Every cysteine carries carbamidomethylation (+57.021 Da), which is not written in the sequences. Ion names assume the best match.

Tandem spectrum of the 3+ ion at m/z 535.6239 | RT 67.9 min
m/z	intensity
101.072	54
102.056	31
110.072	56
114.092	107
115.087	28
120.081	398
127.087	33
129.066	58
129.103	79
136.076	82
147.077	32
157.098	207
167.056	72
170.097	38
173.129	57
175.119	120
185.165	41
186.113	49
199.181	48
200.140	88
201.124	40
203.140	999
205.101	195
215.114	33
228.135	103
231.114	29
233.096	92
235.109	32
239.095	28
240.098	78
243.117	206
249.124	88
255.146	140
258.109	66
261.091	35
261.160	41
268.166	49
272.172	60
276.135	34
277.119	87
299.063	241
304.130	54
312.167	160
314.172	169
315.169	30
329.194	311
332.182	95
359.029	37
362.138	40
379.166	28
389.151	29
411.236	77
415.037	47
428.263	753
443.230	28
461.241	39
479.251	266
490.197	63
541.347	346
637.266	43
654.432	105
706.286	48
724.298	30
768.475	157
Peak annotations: 175.12 y1 +R; 272.17 y2 +P; 329.19 y3 +G; 428.26 y4 +V; 541.35 y5 +I; 654.43 y6 +L; 768.48 y7 +N; 233.10 b2 +TM; 362.14 b3 +E; 490.20 b4 +Q; 637.27 b5 +F; 724.30 b6 +S; 255.15 y2-NH3; 312.17 y3-NH3; 411.24 y4-NH3; 706.29 b6-H2O; 205.10 a2; 129.10 internal-VG-CO; 157.10 internal-VG; 173.13 internal-SI-CO; 200.14 internal-IN-CO; 201.12 internal-SI; 228.14 internal-IN; 235.11 internal-FS; 240.10 internal-EQ-H2O; 258.11 internal-EQ; 261.09 internal-ME; 276.14 internal-QF; 315.17 internal-SIN; 389.15 internal-MEQ; 101.07 Q immonium; 102.06 E immonium; 120.08 F immonium
Proposed peptide: TMEQFSINLIVGPR
Estimated confidence: 99%
Modifications: none | Formula: C71H117N19O21S | Explained intensity: 56% | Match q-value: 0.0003 | From protein: Inter-alpha-trypsin inhibitor heavy chain H1 (ITIH1, A0A9L0S1S1) | Protein positions: 141-154 | Protein's organism: Equus caballus | Neutral mass: 1603.850 Da | Order not fixed by the main ion series: T1-M2

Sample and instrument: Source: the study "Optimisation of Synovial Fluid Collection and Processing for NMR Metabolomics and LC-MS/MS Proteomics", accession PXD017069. The specimen is from Equus caballus. Digested with trypsin. The peptides were measured on Q Exactive.